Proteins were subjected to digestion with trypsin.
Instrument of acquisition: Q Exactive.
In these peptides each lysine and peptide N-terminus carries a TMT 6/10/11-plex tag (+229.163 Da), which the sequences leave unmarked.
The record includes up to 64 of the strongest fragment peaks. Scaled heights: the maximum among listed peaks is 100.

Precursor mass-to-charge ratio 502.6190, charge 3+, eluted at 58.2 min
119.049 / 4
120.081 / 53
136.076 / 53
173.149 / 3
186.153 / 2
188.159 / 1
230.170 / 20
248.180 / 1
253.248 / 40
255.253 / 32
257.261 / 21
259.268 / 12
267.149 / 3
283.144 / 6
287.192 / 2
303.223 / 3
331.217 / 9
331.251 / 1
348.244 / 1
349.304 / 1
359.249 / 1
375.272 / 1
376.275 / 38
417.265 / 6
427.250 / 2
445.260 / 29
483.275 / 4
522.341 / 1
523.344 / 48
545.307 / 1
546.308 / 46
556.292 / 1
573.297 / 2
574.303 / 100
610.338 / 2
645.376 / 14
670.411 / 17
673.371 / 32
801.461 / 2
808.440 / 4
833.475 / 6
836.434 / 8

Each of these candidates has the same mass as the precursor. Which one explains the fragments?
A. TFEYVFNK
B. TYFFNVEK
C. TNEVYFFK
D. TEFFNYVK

Answer: C
Matches among the b and y ions: 2 for A, 2 for B, 9 for C and 2 for D.

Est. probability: 0.99
Fragment matches: 120.081 = Imm-F, 136.076 = Imm-Y, 230.170 = whole tag, 303.223 = a1, 331.217 = b1, 359.249 = y1-NH3, 376.275 = y1, 417.265 = a2, 427.250 = b2-H2O, 445.260 = b2, 523.344 = y2, 546.308 = a3, 556.292 = b3-H2O, 574.303 = b3, 645.376 = a4, 670.411 = y3, 673.371 = b4, 808.440 = a5, 833.475 = y4, 836.434 = b5